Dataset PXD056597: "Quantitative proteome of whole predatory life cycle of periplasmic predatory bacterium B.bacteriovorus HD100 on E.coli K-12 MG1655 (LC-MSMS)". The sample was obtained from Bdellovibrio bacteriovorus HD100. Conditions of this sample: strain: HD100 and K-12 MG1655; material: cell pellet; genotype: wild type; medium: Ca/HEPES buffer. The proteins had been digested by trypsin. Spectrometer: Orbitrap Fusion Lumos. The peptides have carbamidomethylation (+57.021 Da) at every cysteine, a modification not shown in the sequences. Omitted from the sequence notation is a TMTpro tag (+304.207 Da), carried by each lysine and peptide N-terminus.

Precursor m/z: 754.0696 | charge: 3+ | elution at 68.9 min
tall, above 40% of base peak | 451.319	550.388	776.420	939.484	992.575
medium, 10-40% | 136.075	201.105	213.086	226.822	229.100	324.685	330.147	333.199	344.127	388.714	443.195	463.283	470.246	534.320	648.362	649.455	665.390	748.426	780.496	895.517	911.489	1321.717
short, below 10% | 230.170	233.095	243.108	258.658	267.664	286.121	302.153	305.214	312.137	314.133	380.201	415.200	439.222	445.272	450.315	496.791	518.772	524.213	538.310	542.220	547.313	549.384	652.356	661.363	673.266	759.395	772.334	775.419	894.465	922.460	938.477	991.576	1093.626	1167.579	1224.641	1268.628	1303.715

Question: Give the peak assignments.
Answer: 451.32: y1 | 550.39: y2 | 649.46: y3 | 780.50: y4 | 895.52: y5 | 992.58: y6 | 496.79: y6++ | 1093.63: y7 | 547.31: y7++ | 1321.72: y9 | 661.36: y9++ | 463.28: b2 | 534.32: b3 | 648.36: b4 | 776.42: b5 | 939.48: b6 | 1167.58: b8 | 1268.63: b9 | 538.31: y7-H2O++ | 1303.72: y9-H2O | 652.36: y9-H2O++ | 445.27: b2-H2O | 759.40: b5-NH3 | 922.46: b6-NH3 | 748.43: a5 | 911.49: a6 | 201.11: PM-CO internal | 213.09: PD internal | 229.10: PM internal | 233.10: MT internal | 243.11: NQ internal | 312.14: PMT-H2O internal | 314.13: TPD internal | 330.15: PMT internal | 344.13: PDM internal | 443.20: PDMV internal | 673.27: PMTPDM internal | 136.08: Imm-Y | 305.21: cleaved tag

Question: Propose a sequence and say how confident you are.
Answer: GTANQYPMTPDMVVK (0.99)

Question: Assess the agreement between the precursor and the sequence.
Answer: Since the calculated m/z is 754.0702, the error works out to -0.8 ppm.

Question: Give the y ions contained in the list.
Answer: y1, y2, y3, y4, y5, y6, y7 and y9.